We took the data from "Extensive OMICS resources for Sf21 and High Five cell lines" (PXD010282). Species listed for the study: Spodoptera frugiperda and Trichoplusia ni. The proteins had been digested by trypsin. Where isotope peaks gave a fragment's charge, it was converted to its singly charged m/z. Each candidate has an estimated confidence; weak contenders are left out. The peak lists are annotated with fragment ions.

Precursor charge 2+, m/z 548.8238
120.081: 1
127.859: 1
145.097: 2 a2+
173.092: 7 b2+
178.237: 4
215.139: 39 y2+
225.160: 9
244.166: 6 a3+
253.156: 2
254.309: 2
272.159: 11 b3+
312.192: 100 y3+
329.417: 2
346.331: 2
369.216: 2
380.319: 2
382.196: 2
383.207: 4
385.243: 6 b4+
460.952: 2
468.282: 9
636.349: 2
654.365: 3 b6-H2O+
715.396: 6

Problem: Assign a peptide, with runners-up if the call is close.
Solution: TAVLWTIPPV
Confidence in the match: 0.99
Alternatives: none